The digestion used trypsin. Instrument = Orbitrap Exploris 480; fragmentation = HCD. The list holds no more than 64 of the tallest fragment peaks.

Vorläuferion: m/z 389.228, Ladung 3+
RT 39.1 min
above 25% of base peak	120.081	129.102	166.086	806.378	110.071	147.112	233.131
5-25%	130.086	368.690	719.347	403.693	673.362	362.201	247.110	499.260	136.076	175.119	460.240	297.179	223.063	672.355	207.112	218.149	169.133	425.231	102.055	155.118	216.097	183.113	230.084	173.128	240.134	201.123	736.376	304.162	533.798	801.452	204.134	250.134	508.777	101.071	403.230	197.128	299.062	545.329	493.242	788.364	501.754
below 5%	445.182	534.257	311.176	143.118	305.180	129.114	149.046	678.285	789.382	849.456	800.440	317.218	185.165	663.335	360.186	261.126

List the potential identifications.
#1 VLRDHDLVAK (near certain, 99%)

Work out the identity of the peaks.
129.102,y1-H2O
110.071,imm. H
147.112,y1
130.086,y1-NH3
368.690,b6^2+
719.347,b6-NH3
218.149,y2
425.231,b7^2+
201.123,y2-NH3
736.376,b6
533.798,y9^2+
545.329,y5
311.176,b5^2+
129.114,imm. R
849.456,b7
317.218,y3
185.165,a2
Another precursor seems to contribute: VM(+15.99)ISGYHGTGK, charge 3, m/z 389.19; its peaks: y2 204.134, b2 247.110, y3 305.180, y4 362.201, y5 499.260, y8 806.378